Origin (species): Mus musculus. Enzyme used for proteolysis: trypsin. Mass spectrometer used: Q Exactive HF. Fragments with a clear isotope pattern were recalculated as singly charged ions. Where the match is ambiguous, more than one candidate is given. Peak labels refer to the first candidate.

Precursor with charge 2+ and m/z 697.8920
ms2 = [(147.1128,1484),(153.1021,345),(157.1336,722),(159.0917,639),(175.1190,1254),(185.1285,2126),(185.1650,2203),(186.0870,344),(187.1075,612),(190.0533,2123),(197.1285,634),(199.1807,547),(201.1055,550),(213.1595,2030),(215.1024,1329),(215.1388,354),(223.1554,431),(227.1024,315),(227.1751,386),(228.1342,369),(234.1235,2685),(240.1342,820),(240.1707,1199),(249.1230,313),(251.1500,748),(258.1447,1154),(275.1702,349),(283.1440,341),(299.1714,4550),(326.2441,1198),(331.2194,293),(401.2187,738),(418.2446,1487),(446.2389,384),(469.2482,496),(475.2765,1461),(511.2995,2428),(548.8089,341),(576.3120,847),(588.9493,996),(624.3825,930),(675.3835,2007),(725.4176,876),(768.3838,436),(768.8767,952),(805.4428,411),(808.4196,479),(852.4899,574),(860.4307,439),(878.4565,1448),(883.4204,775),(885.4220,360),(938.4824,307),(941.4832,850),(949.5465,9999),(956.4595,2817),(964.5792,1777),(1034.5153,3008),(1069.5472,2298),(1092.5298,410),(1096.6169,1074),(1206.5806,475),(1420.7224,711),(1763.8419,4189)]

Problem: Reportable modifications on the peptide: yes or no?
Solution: No reportable modification.

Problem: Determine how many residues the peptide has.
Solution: The peptide is 12 residues long.

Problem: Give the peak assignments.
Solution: 147.1128 y_1, 275.1702 y_2, 511.2995 y_4, 624.3825 y_5, 852.4899 y_7, 949.5465 y_8, 475.2765 y_8²⁺, 1096.6169 y_9, 548.8089 y_9²⁺, 185.1285 b_2, 299.1714 b_3, 446.2389 b_4, 258.1447 y_2-NH3, 157.1336 a_2, 418.2446 a_4, 576.3120 internal PDIIH, 675.3835 internal PDIIHV

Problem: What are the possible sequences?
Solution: LANFPDIIHVQK (99%)